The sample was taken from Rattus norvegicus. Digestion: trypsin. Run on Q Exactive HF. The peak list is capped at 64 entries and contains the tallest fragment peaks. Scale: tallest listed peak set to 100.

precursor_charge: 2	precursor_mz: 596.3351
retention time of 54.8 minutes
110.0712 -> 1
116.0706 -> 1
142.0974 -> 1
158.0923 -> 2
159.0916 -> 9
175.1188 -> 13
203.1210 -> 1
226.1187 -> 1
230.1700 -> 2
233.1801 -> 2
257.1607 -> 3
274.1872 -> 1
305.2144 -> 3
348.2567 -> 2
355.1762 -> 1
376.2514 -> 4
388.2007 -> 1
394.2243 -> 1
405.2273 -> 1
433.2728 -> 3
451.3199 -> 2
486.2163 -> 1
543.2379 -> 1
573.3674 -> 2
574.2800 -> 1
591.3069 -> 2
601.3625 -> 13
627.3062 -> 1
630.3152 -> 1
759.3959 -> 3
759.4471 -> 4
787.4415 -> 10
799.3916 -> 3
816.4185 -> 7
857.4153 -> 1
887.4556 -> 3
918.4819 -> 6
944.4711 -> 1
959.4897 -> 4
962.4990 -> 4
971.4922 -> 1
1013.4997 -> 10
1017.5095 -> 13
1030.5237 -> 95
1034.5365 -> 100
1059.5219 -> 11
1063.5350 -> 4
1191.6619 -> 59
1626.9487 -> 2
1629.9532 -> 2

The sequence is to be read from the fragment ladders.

Precursor record: m/z 596.3351 | charge 2+ | neutral mass 1190.656 Da.

y ladder, starting at 19.018 for water plus a proton, read from the C-terminus:
y1 175.1188: +156.1010 = R
y2 274.1872: +99.0684 = V
y3 405.2273: +131.0401 = M
y4 591.3069: +186.0796 = W
y6 759.3959: +168.0890 = possibly A + P (order not shown)
y7 816.4185: +57.0226 = G
Beyond the last y ion, up to the whole peptide (MH+): 375.24 = A with the terminal +304.21

Here is the b series, read from the N-terminus and starting from a proton (1.007):
b1 376.2514: +375.2441 = A with the terminal +304.21
b2 433.2728: +57.0214 = G
b4 601.3625: +168.0897 = possibly A + P (order not shown)
b5 787.4415: +186.0790 = W
b6 918.4819: +131.0404 = M
Beyond the last b ion, up to the whole peptide (MH+, less water): 255.17 = possibly R + V (order not shown)

Combined: (tmtpro)-AG[168.0897]WMVR. These steps give only the mass of each gap.

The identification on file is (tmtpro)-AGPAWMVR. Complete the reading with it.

PA weighs 168.090, for the gap of 168.0897.
The whole peptide comes to 1190.655 Da, against 1190.656 measured.

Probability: 99%
Peak assignments: 1191.66 (precursor), 175.12 (y1), 601.36 (b4), 787.44 (b5), 159.09 (imm(W)), 816.42 (y7), 918.48 (b6), 376.25 (b1), 759.45 (a5), 433.27 (b2), 799.39 (y7-NH3), 305.21 (cleaved tag), 257.16 (y2-NH3), 759.40 (y6), 573.37 (a4), 158.09 (y1-NH3), 348.26 (a1), 591.31 (y4), 274.19 (y2), 574.28 (y4-NH3), 388.20 (y3-NH3), 405.23 (y3)